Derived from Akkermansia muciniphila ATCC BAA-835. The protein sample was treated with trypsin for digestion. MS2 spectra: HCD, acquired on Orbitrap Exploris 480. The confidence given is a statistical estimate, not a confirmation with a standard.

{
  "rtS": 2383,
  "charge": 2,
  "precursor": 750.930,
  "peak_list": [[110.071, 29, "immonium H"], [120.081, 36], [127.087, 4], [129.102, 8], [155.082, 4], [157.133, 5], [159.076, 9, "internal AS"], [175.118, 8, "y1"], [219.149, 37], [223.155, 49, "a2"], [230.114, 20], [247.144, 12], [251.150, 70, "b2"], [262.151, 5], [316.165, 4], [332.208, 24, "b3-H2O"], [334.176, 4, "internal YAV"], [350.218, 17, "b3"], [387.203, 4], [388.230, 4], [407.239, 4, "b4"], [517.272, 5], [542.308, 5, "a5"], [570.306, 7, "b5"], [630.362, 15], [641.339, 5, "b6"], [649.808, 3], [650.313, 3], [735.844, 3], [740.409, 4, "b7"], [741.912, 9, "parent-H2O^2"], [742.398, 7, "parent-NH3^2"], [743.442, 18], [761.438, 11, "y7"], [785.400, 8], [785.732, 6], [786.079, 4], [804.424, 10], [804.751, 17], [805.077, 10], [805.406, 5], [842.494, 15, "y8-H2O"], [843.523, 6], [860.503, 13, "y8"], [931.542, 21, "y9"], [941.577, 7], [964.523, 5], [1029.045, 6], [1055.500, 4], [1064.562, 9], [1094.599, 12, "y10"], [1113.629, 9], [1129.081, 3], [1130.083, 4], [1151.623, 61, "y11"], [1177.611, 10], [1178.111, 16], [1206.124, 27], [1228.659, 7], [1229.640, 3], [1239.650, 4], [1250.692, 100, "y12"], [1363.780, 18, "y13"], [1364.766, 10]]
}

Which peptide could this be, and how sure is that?
HLVGYAVMASILAR (confidence 0.90)